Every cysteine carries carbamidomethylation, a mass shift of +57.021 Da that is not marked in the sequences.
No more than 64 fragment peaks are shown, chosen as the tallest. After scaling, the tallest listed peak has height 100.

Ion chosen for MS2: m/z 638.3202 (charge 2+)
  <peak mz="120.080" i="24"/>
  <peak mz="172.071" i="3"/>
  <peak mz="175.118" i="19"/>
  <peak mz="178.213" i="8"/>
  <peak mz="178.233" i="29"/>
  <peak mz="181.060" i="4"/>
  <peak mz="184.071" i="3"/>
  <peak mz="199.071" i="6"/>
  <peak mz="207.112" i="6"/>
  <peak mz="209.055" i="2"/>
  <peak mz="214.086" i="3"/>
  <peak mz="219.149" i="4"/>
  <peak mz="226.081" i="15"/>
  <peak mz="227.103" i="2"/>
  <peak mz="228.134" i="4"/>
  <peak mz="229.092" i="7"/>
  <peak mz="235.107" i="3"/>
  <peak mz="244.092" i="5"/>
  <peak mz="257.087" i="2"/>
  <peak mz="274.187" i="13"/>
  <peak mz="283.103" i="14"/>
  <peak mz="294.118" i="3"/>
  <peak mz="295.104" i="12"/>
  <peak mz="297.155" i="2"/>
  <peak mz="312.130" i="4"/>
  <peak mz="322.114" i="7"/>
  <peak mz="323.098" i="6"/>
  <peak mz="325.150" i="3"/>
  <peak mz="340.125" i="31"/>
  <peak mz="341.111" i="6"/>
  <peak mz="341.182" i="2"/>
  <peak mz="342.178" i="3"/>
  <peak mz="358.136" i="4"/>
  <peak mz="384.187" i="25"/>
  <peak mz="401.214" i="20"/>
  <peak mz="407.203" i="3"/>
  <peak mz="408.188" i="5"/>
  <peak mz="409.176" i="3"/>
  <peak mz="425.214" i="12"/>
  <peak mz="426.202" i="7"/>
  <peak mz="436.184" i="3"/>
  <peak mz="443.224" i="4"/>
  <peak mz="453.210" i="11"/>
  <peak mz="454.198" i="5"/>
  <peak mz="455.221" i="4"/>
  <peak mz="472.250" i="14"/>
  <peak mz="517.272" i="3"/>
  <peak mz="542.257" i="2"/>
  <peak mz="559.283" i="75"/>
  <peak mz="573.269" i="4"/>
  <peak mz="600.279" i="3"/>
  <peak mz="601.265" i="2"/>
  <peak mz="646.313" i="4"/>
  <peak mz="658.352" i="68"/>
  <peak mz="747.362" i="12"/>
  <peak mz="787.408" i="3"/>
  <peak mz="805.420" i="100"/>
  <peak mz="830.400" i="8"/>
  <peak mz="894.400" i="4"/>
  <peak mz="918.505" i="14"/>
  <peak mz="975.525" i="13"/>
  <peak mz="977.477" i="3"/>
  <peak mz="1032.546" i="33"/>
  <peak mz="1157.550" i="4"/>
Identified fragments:
- 175.118: y(1) +R
- 401.214: y(3) +PE
- 472.250: y(4) +A
- 559.283: y(5) +S
- 658.352: y(6) +V
- 805.420: y(7) +F
- 918.505: y(8) +L
- 975.525: y(9) +G
- 1032.546: y(10) +G
- 244.092: b(2) +EN
- 358.136: b(4) +GG
- 384.187: y(3)-NH3
- 455.221: y(4)-NH3
- 542.257: y(5)-NH3
- 787.408: y(7)-H2O
- 226.081: b(2)-H2O
- 283.103: b(3)-H2O
- 340.125: b(4)-H2O
- 341.111: b(4)-NH3
- 453.210: b(5)-H2O
- 600.279: b(6)-H2O
- 601.265: b(6)-NH3
- 172.071: internal NG
- 227.103: internal PE
- 228.134: internal GGL
- 229.092: internal NGG
- 342.178: internal NGGL
- 120.080: immonium F
Proposed peptide: ENGGLFVSAPER
Conf.: firm
Modified residues: none
Formula: C55H86N16O19
Theoretical neutral mass: 1274.6255 Da
Error: +0.3 ppm
Intensity explained: 72%
Precursor neutral mass: 1274.626 Da
Stretches of unproven order: E1-N2, P10-E11

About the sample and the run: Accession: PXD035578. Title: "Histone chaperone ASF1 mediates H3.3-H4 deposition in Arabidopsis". The sample originates from Arabidopsis thaliana. The protease here was trypsin. The peptide ions were fragmented by HCD.